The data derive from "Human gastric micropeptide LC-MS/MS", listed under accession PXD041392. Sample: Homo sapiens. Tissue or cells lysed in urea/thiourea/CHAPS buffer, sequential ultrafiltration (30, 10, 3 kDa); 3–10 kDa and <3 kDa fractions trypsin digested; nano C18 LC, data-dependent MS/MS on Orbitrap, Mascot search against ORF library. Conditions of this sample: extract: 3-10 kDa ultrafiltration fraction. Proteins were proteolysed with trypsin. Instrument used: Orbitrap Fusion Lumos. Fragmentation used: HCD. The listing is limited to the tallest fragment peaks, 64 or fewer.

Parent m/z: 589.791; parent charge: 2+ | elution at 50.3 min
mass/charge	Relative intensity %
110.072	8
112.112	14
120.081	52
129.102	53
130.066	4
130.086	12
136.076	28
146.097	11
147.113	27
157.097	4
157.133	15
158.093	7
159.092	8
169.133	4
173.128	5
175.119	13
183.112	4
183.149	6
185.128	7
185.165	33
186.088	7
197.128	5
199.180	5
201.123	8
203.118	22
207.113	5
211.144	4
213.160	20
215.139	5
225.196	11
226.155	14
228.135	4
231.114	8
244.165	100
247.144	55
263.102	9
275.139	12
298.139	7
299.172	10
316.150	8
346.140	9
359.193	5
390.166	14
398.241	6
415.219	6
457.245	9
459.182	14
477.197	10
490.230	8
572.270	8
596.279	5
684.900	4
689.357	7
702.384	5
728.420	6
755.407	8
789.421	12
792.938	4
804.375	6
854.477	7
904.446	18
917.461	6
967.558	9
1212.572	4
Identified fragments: 147.113 = y1+; 244.165 = y2+; 359.193 = y3+; 490.230 = y4+; 702.384 = y6+; 789.421 = y7+; 904.446 = y8+; 275.139 = b2+; 390.166 = b3+; 477.197 = b4+; 689.357 = b6+; 129.102 = y1-H2O+; 130.086 = y1-NH3+; 226.155 = y2-H2O+; 459.182 = b4-H2O+; 572.270 = b5-H2O+; 247.144 = a2+; 173.128 = int. SI-CO; 183.112 = int. SI-H2O; 185.165 = int. IV-CO; 201.123 = int. SI; 213.160 = int. IV; 231.114 = int. VM; 263.102 = int. FD; 298.139 = int. DSI-H2O; 316.150 = int. DSI; 346.140 = int. VMD; 415.219 = int. DSIV; 120.081 = F immonium
Top candidate: (+26.02)-TFDSIVMDPK
Reliability: 90%
Mods: an acetaldehyde adduct on the N-terminus | Protein's organism: Homo sapiens | Measured neutral mass: 1177.567 Da